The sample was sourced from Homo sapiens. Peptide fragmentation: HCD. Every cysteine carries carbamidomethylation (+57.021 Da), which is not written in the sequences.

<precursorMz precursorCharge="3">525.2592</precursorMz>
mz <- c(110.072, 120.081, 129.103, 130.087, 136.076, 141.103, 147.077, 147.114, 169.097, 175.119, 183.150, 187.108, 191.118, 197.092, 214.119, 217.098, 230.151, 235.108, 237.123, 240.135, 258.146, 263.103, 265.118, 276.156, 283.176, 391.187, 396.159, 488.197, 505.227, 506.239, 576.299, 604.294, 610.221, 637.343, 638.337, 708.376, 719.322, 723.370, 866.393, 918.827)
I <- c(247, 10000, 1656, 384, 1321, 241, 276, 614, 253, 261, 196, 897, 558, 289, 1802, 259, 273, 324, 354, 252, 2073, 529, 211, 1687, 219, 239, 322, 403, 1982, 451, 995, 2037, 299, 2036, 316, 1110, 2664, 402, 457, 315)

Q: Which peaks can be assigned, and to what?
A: 120.081 Imm-F, 129.103 y1-H2O+, 130.087 y1-NH3+, 136.076 Imm-Y, 147.114 y1+, 214.119 VN internal, 230.151 b2+, 235.108 FD-CO internal, 237.123 TY-CO internal, 258.146 y2-H2O+, 263.103 FD internal, 265.118 TY internal, 276.156 y2+, 391.187 y3+, 396.159 TYM internal, 488.197 y4-NH3+, 505.227 y4+, 506.239 b4-H2O+, 604.294 y5+, 637.343 b5+, 708.376 b6+, 719.322 y6+, 866.393 y7+

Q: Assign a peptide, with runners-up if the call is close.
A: KTYMLAFDVNDEK (almost certain)

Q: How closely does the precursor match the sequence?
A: theoretical_mz=525.2571; error=+4.0 ppm.

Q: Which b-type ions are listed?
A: b2, b5 and b6.

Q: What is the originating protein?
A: Alpha-1-acid glycoprotein 1 (ORM1, P02763), residues 126 to 138.